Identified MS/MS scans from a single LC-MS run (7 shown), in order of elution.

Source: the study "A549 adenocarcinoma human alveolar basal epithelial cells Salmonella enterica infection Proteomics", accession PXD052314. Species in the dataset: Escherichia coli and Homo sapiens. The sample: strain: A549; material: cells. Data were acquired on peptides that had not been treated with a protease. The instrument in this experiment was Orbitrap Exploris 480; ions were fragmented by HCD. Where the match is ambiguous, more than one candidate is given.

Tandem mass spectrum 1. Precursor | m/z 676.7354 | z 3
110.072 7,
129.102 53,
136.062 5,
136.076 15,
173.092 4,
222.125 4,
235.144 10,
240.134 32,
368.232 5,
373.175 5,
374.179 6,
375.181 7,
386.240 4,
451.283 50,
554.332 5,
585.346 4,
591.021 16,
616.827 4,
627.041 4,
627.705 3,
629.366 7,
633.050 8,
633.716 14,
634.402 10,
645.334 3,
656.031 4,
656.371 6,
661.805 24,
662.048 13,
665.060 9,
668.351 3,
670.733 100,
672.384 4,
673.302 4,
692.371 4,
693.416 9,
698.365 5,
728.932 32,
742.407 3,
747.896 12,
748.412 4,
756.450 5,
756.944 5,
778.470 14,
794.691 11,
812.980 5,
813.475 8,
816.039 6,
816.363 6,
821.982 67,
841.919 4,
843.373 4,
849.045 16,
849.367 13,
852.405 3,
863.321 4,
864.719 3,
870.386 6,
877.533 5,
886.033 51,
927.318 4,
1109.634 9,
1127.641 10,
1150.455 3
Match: EKKSVAKLQDERTVRKI
Conf.: very likely, 90%
Close rivals: none in contention
Precursor error: -0.4 ppm
Measured neutral mass: 2027.184 Da
Annotated peaks:
110.072 7 <none>,
129.102 53 <none>,
136.062 5 <none>,
136.076 15 <none>,
173.092 4 <none>,
222.125 4 <none>,
235.144 10 <none>,
240.134 32 <b2-H2O>,
368.232 5 <b3-H2O>,
373.175 5 <none>,
374.179 6 <none>,
375.181 7 <none>,
386.240 4 <b3>,
451.283 50 <y7²⁺>,
554.332 5 <b5-H2O>,
585.346 4 <none>,
591.021 16 <y15³⁺>,
616.827 4 <none>,
627.041 4 <none>,
627.705 3 <none>,
629.366 7 <y10²⁺>,
633.050 8 <none>,
633.716 14 <none>,
634.402 10 <none>,
645.334 3 <none>,
656.031 4 <none>,
656.371 6 <none>,
661.805 24 <none>,
662.048 13 <none>,
665.060 9 <none>,
668.351 3 <none>,
670.733 100 <p-H2O³⁺>,
672.384 4 <none>,
673.302 4 <none>,
692.371 4 <none>,
693.416 9 <y11²⁺>,
698.365 5 <none>,
728.932 32 <y12²⁺>,
742.407 3 <none>,
747.896 12 <none>,
748.412 4 <b13-H2O²⁺>,
756.450 5 <none>,
756.944 5 <none>,
778.470 14 <y13²⁺>,
794.691 11 <none>,
812.980 5 <y14-H2O²⁺>,
813.475 8 <y14-NH3²⁺>,
816.039 6 <none>,
816.363 6 <none>,
821.982 67 <y14²⁺>,
841.919 4 <none>,
843.373 4 <none>,
849.045 16 <none>,
849.367 13 <none>,
852.405 3 <none>,
863.321 4 <none>,
864.719 3 <none>,
870.386 6 <none>,
877.533 5 <none>,
886.033 51 <y15²⁺>,
927.318 4 <none>,
1109.634 9 <b10-H2O>,
1127.641 10 <b10>,
1150.455 3 <none>

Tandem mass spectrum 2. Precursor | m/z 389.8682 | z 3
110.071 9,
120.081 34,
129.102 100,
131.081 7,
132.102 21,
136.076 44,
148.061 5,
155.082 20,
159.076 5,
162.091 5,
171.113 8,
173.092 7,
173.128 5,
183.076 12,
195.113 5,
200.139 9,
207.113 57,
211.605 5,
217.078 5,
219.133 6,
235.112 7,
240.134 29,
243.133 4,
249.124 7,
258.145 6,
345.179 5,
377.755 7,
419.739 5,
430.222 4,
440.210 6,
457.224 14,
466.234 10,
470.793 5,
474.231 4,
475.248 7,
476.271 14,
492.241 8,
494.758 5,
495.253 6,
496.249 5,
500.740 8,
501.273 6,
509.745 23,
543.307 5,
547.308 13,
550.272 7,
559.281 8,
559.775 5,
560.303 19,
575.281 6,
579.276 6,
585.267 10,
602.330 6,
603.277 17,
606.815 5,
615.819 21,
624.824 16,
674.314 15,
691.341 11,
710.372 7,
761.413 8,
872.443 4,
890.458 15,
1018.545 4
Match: EAEKYAKESL
Conf.: near certain, 99%
Close rivals: none in contention
Precursor error: +0.7 ppm
Measured neutral mass: 1166.583 Da
Annotated peaks:
110.071 9 <none>,
120.081 34 <none>,
129.102 100 <none>,
131.081 7 <none>,
132.102 21 <y1>,
136.076 44 <immonium Y>,
148.061 5 <none>,
155.082 20 <none>,
159.076 5 <none>,
162.091 5 <none>,
171.113 8 <none>,
173.092 7 <a2>,
173.128 5 <none>,
183.076 12 <b2-H2O>,
195.113 5 <none>,
200.139 9 <none>,
207.113 57 <none>,
211.605 5 <none>,
217.078 5 <none>,
219.133 6 <y2>,
235.112 7 <none>,
240.134 29 <none>,
243.133 4 <none>,
249.124 7 <none>,
258.145 6 <none>,
345.179 5 <internal-KES>,
377.755 7 <none>,
419.739 5 <y7²⁺>,
430.222 4 <none>,
440.210 6 <b4-H2O>,
457.224 14 <none>,
466.234 10 <b8-H2O²⁺>,
470.793 5 <none>,
474.231 4 <none>,
475.248 7 <none>,
476.271 14 <y4>,
492.241 8 <internal-AEKY>,
494.758 5 <none>,
495.253 6 <none>,
496.249 5 <none>,
500.740 8 <none>,
501.273 6 <none>,
509.745 23 <b9-H2O²⁺>,
543.307 5 <none>,
547.308 13 <y5>,
550.272 7 <none>,
559.281 8 <none>,
559.775 5 <none>,
560.303 19 <none>,
575.281 6 <none>,
579.276 6 <none>,
585.267 10 <none>,
602.330 6 <none>,
603.277 17 <b5-H2O>,
606.815 5 <none>,
615.819 21 <none>,
624.824 16 <none>,
674.314 15 <b6-H2O>,
691.341 11 <none>,
710.372 7 <y6>,
761.413 8 <none>,
872.443 4 <none>,
890.458 15 <none>,
1018.545 4 <none>

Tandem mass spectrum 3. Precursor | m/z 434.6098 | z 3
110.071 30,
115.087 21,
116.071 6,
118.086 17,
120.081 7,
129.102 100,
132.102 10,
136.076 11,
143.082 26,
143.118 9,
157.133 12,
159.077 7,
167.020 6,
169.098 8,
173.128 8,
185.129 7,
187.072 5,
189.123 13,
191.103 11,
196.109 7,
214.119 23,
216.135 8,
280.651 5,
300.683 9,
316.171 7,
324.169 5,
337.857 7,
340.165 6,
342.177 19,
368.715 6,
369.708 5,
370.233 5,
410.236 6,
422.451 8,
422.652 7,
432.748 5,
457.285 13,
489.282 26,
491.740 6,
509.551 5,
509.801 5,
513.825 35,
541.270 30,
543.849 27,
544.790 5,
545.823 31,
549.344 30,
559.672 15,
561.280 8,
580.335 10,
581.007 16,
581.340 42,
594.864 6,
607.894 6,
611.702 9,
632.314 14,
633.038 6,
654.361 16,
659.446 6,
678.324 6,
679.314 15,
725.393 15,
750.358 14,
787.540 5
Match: SKDAIKKKLTGI
Conf.: very likely, 90%
Close rivals: none in contention
Precursor error: -0.2 ppm
Measured neutral mass: 1300.808 Da
Annotated peaks:
110.071 30 <none>,
115.087 21 <none>,
116.071 6 <none>,
118.086 17 <none>,
120.081 7 <none>,
129.102 100 <none>,
132.102 10 <y1>,
136.076 11 <none>,
143.082 26 <none>,
143.118 9 <none>,
157.133 12 <none>,
159.077 7 <none>,
167.020 6 <none>,
169.098 8 <none>,
173.128 8 <none>,
185.129 7 <none>,
187.072 5 <none>,
189.123 13 <y2>,
191.103 11 <none>,
196.109 7 <none>,
214.119 23 <none>,
216.135 8 <b2>,
280.651 5 <none>,
300.683 9 <none>,
316.171 7 <none>,
324.169 5 <none>,
337.857 7 <none>,
340.165 6 <none>,
342.177 19 <none>,
368.715 6 <none>,
369.708 5 <none>,
370.233 5 <none>,
410.236 6 <none>,
422.451 8 <none>,
422.652 7 <none>,
432.748 5 <none>,
457.285 13 <none>,
489.282 26 <none>,
491.740 6 <none>,
509.551 5 <none>,
509.801 5 <none>,
513.825 35 <none>,
541.270 30 <none>,
543.849 27 <y10²⁺>,
544.790 5 <none>,
545.823 31 <none>,
549.344 30 <none>,
559.672 15 <none>,
561.280 8 <none>,
580.335 10 <none>,
581.007 16 <none>,
581.340 42 <none>,
594.864 6 <none>,
607.894 6 <y11²⁺>,
611.702 9 <none>,
632.314 14 <none>,
633.038 6 <none>,
654.361 16 <none>,
659.446 6 <y6>,
678.324 6 <none>,
679.314 15 <none>,
725.393 15 <none>,
750.358 14 <none>,
787.540 5 <y7>

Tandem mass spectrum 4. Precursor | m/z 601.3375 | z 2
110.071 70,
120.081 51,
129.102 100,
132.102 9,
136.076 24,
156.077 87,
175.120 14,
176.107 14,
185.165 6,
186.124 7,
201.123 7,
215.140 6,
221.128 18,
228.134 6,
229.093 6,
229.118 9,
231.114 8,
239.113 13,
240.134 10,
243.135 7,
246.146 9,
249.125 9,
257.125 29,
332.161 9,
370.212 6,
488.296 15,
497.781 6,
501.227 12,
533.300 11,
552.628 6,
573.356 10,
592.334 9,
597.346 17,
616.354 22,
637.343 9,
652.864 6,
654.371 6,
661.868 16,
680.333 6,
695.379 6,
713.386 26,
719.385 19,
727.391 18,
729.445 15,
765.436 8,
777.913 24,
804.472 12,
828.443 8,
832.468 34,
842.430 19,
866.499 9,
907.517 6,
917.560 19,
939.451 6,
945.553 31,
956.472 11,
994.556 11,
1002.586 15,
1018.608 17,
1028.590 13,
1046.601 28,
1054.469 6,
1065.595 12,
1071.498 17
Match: GATRVYAILTH
Conf.: very likely, 90%
Close rivals: none in contention
Precursor error: -0.9 ppm
Measured neutral mass: 1200.660 Da
Annotated peaks:
110.071 70 <immonium H>,
120.081 51 <none>,
129.102 100 <none>,
132.102 9 <none>,
136.076 24 <immonium Y>,
156.077 87 <y1>,
175.120 14 <none>,
176.107 14 <none>,
185.165 6 <none>,
186.124 7 <none>,
201.123 7 <none>,
215.140 6 <none>,
221.128 18 <none>,
228.134 6 <none>,
229.093 6 <none>,
229.118 9 <none>,
231.114 8 <none>,
239.113 13 <y2-H2O>,
240.134 10 <none>,
243.135 7 <none>,
246.146 9 <none>,
249.125 9 <none>,
257.125 29 <y2>,
332.161 9 <none>,
370.212 6 <y3>,
488.296 15 <none>,
497.781 6 <none>,
501.227 12 <none>,
533.300 11 <none>,
552.628 6 <none>,
573.356 10 <none>,
592.334 9 <p-H2O²⁺>,
597.346 17 <none>,
616.354 22 <none>,
637.343 9 <none>,
652.864 6 <none>,
654.371 6 <none>,
661.868 16 <none>,
680.333 6 <none>,
695.379 6 <none>,
713.386 26 <none>,
719.385 19 <b7>,
727.391 18 <none>,
729.445 15 <none>,
765.436 8 <none>,
777.913 24 <none>,
804.472 12 <a8>,
828.443 8 <none>,
832.468 34 <b8>,
842.430 19 <none>,
866.499 9 <none>,
907.517 6 <none>,
917.560 19 <a9>,
939.451 6 <none>,
945.553 31 <b9>,
956.472 11 <none>,
994.556 11 <none>,
1002.586 15 <none>,
1018.608 17 <a10>,
1028.590 13 <b10-H2O>,
1046.601 28 <b10>,
1054.469 6 <none>,
1065.595 12 <none>,
1071.498 17 <none>

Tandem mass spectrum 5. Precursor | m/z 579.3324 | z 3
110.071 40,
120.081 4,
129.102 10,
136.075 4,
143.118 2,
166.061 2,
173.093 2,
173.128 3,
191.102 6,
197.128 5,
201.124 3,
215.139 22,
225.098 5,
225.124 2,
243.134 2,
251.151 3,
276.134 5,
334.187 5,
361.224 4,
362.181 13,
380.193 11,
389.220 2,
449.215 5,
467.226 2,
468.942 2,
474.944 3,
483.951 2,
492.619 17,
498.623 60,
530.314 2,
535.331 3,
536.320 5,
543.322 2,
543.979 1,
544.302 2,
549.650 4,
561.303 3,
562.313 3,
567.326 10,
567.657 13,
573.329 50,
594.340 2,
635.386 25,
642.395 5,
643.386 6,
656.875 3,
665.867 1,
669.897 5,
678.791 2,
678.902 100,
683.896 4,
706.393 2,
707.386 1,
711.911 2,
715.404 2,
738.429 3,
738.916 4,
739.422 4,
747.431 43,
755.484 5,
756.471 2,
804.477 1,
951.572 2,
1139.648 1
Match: ELHSLSTGRLPRVVTA
Conf.: very likely, 90%
Close rivals: none in contention
Precursor error: +0.8 ppm
Measured neutral mass: 1734.975 Da
Annotated peaks:
110.071 40 <immonium H>,
120.081 4 <none>,
129.102 10 <none>,
136.075 4 <none>,
143.118 2 <none>,
166.061 2 <none>,
173.093 2 <y2-H2O>,
173.128 3 <internal-SL-CO>,
191.102 6 <y2>,
197.128 5 <none>,
201.124 3 <internal-SL>,
215.139 22 <a2>,
225.098 5 <internal-HS>,
225.124 2 <b2-H2O>,
243.134 2 <b2>,
251.151 3 <internal-LH>,
276.134 5 <none>,
334.187 5 <none>,
361.224 4 <none>,
362.181 13 <b3-H2O>,
380.193 11 <b3>,
389.220 2 <none>,
449.215 5 <b4-H2O>,
467.226 2 <b4>,
468.942 2 <none>,
474.944 3 <none>,
483.951 2 <none>,
492.619 17 <none>,
498.623 60 <y14³⁺>,
530.314 2 <none>,
535.331 3 <y10²⁺>,
536.320 5 <y15³⁺>,
543.322 2 <none>,
543.979 1 <none>,
544.302 2 <none>,
549.650 4 <none>,
561.303 3 <none>,
562.313 3 <none>,
567.326 10 <none>,
567.657 13 <none>,
573.329 50 <p-H2O³⁺>,
594.340 2 <none>,
635.386 25 <y12²⁺>,
642.395 5 <y6>,
643.386 6 <none>,
656.875 3 <none>,
665.867 1 <b12-NH3²⁺>,
669.897 5 <y13-H2O²⁺>,
678.791 2 <none>,
678.902 100 <y13²⁺>,
683.896 4 <none>,
706.393 2 <none>,
707.386 1 <none>,
711.911 2 <none>,
715.404 2 <b13-NH3²⁺>,
738.429 3 <y14-H2O²⁺>,
738.916 4 <y14-NH3²⁺>,
739.422 4 <y14-NH3²⁺ M+1>,
747.431 43 <y14²⁺>,
755.484 5 <y7>,
756.471 2 <none>,
804.477 1 <none>,
951.572 2 <y9-NH3>,
1139.648 1 <y11-NH3>

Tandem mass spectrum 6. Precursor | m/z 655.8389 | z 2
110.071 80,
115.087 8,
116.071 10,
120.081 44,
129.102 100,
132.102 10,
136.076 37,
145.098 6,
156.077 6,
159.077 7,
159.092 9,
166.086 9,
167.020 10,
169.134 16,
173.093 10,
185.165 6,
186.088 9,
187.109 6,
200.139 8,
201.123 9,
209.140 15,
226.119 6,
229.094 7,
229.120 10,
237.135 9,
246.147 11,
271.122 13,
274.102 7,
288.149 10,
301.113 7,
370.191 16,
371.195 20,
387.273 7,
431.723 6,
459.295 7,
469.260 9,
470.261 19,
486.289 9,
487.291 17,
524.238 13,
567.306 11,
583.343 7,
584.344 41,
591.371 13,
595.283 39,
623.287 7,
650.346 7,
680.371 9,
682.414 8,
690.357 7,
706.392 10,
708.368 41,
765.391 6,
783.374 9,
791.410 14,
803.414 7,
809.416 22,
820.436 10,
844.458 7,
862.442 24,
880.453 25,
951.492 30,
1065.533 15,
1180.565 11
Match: TGDIHAITAANNL
Conf.: near certain, 99%
Close rivals: none in contention
Precursor error: +0.5 ppm
Measured neutral mass: 1309.663 Da
Annotated peaks:
110.071 80 <immonium H>,
115.087 8 <none>,
116.071 10 <none>,
120.081 44 <none>,
129.102 100 <none>,
132.102 10 <y1>,
136.076 37 <none>,
145.098 6 <none>,
156.077 6 <none>,
159.077 7 <b2>,
159.092 9 <none>,
166.086 9 <none>,
167.020 10 <none>,
169.134 16 <none>,
173.093 10 <none>,
185.165 6 <none>,
186.088 9 <none>,
187.109 6 <none>,
200.139 8 <none>,
201.123 9 <none>,
209.140 15 <none>,
226.119 6 <none>,
229.094 7 <none>,
229.120 10 <y2-NH3>,
237.135 9 <none>,
246.147 11 <y2>,
271.122 13 <none>,
274.102 7 <b3>,
288.149 10 <none>,
301.113 7 <none>,
370.191 16 <none>,
371.195 20 <none>,
387.273 7 <none>,
431.723 6 <b9-H2O²⁺>,
459.295 7 <none>,
469.260 9 <none>,
470.261 19 <none>,
486.289 9 <none>,
487.291 17 <none>,
524.238 13 <none>,
567.306 11 <none>,
583.343 7 <none>,
584.344 41 <none>,
591.371 13 <none>,
595.283 39 <b6>,
623.287 7 <none>,
650.346 7 <none>,
680.371 9 <a7>,
682.414 8 <none>,
690.357 7 <b7-H2O>,
706.392 10 <none>,
708.368 41 <b7>,
765.391 6 <none>,
783.374 9 <none>,
791.410 14 <b8-H2O>,
803.414 7 <none>,
809.416 22 <b8>,
820.436 10 <none>,
844.458 7 <none>,
862.442 24 <b9-H2O>,
880.453 25 <b9>,
951.492 30 <b10>,
1065.533 15 <b11>,
1180.565 11 <none>

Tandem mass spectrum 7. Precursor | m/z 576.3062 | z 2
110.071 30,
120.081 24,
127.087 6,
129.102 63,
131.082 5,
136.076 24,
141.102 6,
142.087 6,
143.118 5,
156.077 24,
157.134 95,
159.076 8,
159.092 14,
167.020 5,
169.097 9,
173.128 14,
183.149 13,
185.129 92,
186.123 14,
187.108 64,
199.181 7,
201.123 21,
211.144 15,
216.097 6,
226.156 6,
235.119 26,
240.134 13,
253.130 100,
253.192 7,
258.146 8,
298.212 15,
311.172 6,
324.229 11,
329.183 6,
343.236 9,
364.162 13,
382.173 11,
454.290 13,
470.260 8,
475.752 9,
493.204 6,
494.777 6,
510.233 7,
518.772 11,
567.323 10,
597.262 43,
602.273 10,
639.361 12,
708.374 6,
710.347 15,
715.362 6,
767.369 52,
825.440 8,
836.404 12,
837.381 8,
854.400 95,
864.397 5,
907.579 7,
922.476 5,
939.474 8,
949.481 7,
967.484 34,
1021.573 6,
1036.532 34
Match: ALLSGLSQEPH
Conf.: near certain, 99%
Close rivals: none in contention
Precursor error: -0.3 ppm
Measured neutral mass: 1150.598 Da
Annotated peaks:
110.071 30 <immonium H>,
120.081 24 <none>,
127.087 6 <none>,
129.102 63 <none>,
131.082 5 <none>,
136.076 24 <none>,
141.102 6 <none>,
142.087 6 <none>,
143.118 5 <none>,
156.077 24 <y1>,
157.134 95 <a2>,
159.076 8 <none>,
159.092 14 <none>,
167.020 5 <none>,
169.097 9 <none>,
173.128 14 <internal-LS-CO>,
183.149 13 <none>,
185.129 92 <b2>,
186.123 14 <none>,
187.108 64 <none>,
199.181 7 <none>,
201.123 21 <internal-LS>,
211.144 15 <none>,
216.097 6 <internal-SQ>,
226.156 6 <none>,
235.119 26 <y2-H2O>,
240.134 13 <internal-LSG-H2O>,
253.130 100 <y2>,
253.192 7 <none>,
258.146 8 <internal-LSG>,
298.212 15 <b3>,
311.172 6 <internal-LSQ-H2O>,
324.229 11 <none>,
329.183 6 <internal-LSQ>,
343.236 9 <none>,
364.162 13 <y3-H2O>,
382.173 11 <y3>,
454.290 13 <none>,
470.260 8 <none>,
475.752 9 <none>,
493.204 6 <y4-NH3>,
494.777 6 <none>,
510.233 7 <y4>,
518.772 11 <none>,
567.323 10 <none>,
597.262 43 <y5>,
602.273 10 <none>,
639.361 12 <none>,
708.374 6 <none>,
710.347 15 <y6>,
715.362 6 <none>,
767.369 52 <y7>,
825.440 8 <none>,
836.404 12 <none>,
837.381 8 <y8-NH3>,
854.400 95 <y8>,
864.397 5 <none>,
907.579 7 <none>,
922.476 5 <none>,
939.474 8 <none>,
949.481 7 <y9-H2O>,
967.484 34 <y9>,
1021.573 6 <none>,
1036.532 34 <none>